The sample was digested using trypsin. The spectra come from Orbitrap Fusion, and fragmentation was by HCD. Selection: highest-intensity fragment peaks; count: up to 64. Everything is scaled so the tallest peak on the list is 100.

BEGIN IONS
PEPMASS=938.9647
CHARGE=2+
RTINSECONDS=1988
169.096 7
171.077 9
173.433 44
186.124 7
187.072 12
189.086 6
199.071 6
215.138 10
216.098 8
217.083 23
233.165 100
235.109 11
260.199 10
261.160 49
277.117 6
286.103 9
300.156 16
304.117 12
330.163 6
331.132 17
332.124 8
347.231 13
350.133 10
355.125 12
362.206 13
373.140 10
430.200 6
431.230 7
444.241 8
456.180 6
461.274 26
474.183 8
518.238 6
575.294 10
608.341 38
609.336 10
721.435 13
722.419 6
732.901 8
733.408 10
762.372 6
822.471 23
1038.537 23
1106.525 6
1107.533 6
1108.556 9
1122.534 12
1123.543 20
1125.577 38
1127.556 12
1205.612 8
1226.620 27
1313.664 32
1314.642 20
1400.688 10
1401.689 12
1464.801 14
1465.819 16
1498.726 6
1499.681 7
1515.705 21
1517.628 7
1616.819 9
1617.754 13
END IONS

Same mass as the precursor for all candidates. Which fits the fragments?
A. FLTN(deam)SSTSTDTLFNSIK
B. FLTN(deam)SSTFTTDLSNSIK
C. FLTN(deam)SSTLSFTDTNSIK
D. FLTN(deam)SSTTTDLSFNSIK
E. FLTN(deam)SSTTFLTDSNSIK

A: FLTN(deam)SSTSTDTLFNSIK. In terms of matched b and y ions, the counts are 15 for A, 11 for B, 11 for C, 12 for D and 11 for E.

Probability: 95%
Peaks accounted for:
171.077,internal-ST-H2O
189.086,internal-ST
199.071,internal-TN(deam)-H2O
215.138,internal-LT
217.083,internal-TN(deam)
233.165,a2
260.199,y2
261.160,b2
286.103,internal-TN(deam)S-H2O
304.117,internal-TN(deam)S
347.231,y3
362.206,b3
444.241,y4-NH3
461.274,y4
608.341,y5
721.435,y6
822.471,y7
1038.537,y9
1108.556,y10-NH3
1125.577,y10
1226.620,y11
1313.664,y12
1400.688,y13
1401.689,y13 M+1
1515.705,y14
1617.754,b15